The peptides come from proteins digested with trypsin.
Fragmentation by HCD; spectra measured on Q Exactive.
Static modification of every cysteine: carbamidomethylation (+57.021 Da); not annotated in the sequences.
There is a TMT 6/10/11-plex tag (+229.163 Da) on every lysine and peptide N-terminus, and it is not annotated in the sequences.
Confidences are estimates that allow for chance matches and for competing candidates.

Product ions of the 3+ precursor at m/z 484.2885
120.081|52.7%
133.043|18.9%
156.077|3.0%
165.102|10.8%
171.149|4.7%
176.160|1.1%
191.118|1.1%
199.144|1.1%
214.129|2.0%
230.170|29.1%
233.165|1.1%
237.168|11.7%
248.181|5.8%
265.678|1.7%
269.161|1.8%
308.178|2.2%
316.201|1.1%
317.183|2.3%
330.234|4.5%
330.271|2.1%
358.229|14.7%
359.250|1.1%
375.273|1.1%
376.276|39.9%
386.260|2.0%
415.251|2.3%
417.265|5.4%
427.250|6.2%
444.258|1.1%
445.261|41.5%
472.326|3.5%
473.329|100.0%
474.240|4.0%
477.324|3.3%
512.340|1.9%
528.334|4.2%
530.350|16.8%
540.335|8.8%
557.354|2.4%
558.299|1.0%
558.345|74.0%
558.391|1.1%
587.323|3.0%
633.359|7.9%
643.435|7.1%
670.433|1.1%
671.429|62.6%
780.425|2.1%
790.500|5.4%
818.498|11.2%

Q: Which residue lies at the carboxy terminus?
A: That is lysine (K).

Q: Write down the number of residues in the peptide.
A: It contains 8 residues.

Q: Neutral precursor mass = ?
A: Neutral mass: 1449.844 Da; formula: (m/z − 1.00728) × 3.

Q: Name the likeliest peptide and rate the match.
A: QSLLFCPK - secure, 99%

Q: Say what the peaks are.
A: 376.28 y1; 473.33 y2; 237.17 y2^2+; 633.36 y3; 317.18 y3^2+; 780.43 y4; 358.23 b1; 445.26 b2; 558.35 b3; 671.43 b4; 818.50 b5; 359.25 y1-17; 427.25 b2-18; 540.34 b3-18; 330.23 a1; 417.27 a2; 530.35 a3; 643.44 a4; 790.50 a5; 120.08 immonium F; 133.04 immonium C(cam); 230.17 whole tag

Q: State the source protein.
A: OCIA domain-containing protein 2 (OCIAD2, Q56VL3), residues 22 to 29.

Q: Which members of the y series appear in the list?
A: y1, y2, y3 and y4.

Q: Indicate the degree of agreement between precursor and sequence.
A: The computed m/z is 484.2879; the error is therefore +1.2 ppm.